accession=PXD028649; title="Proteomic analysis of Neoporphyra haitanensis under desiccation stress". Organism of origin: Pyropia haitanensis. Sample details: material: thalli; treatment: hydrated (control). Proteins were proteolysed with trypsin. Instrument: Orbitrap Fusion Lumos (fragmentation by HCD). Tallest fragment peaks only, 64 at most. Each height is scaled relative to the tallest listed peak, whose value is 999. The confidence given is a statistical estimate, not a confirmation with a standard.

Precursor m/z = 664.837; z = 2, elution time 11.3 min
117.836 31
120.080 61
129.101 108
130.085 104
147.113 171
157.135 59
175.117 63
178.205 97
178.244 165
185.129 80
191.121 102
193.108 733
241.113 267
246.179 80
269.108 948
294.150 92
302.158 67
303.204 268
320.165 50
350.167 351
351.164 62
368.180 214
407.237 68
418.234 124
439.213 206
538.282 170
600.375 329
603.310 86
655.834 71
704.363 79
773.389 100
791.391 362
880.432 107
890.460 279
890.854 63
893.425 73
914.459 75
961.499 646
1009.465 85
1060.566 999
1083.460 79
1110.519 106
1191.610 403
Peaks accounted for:
y1 +K	147.113
y2 +V	246.179
y3 +G	303.204
y4 +D	418.234
y6 +NA	603.310
y6²⁺	302.158
y7 +T	704.363
y8 +S	791.391
y9 +V	890.460
y10 +A	961.499
y11 +V	1060.566
y12 +M	1191.610
b2 +HM	269.108
b3 +V	368.180
b4 +A	439.213
b5 +V	538.282
y1-H2O	129.101
y1-NH3	130.085
y8-H2O	773.389
b3-H2O	350.167
b9-H2O	893.425
a2	241.113
parent-H2O²⁺	655.834
Rank 1: HMVAVSTNADGVK
Confidence in the match: 99%
Mods: none; Chemical formula: C55H93N17O19S; Explained intensity: 71%; Source protein: Uncharacterized protein (I4F81_005154, A0ACC3BY12); Residues: 249-261